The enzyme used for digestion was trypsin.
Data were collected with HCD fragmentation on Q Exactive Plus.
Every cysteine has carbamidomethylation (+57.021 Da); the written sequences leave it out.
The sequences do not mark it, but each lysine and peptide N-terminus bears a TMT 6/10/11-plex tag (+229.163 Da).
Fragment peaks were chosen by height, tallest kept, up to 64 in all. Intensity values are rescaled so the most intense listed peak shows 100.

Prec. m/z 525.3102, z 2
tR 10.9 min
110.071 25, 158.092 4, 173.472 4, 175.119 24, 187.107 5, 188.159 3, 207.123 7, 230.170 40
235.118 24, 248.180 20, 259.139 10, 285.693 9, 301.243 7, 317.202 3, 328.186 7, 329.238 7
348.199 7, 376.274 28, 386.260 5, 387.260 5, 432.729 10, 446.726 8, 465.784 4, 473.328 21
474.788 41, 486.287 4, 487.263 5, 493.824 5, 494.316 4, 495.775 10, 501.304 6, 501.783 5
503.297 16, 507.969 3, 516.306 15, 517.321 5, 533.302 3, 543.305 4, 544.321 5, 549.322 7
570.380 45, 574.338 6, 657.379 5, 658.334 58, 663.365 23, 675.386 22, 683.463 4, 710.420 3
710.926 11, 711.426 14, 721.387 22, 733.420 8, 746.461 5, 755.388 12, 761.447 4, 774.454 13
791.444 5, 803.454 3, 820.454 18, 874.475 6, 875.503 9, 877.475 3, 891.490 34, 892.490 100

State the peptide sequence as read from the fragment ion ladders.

The precursor's neutral mass is 1048.606 Da, given m/z 525.3102 and charge 2+.

y fragments, read from the C-terminus, starting with one water and one proton (19.018):
y1 175.119: +156.101 = R
y 533.302: +358.183 = a gap, not read here
y 733.420: +200.118 = possibly L/I + S, or T + V
How far from the last y ion to MH+? 316.19 = S with the terminal +229.16

b series read N-terminus first; origin at a proton (1.007):
b1 317.202: +316.195 = S with the terminal +229.16
b3 517.321: +200.119 = possibly L/I + S, or T + V
b4 574.338: +57.017 = G
b5 675.386: +101.048 = T
b6 774.454: +99.068 = V
b7 875.503: +101.049 = T
Gap from the last b ion to MH+ - H2O: 156.10 = R

Sequence with mass gaps: S<gap 200.119>GTVTR.

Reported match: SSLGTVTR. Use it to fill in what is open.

SL weighs 200.116, for the gap of 200.119.
The peptide's calculated mass is 1048.608 Da.

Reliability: high, 98%
Explained peaks: 175.119 -> y(1), 533.302 -> y(5), 733.420 -> y(7), 317.202 -> b(1), 517.321 -> b(3), 574.338 -> b(4), 675.386 -> b(5), 774.454 -> b(6), 875.503 -> b(7), 158.092 -> y(1)-NH3, 259.139 -> y(2)-NH3, 657.379 -> b(5)-H2O, 746.461 -> a(6), 516.306 -> parent-H2O++, 230.170 -> cleaved tag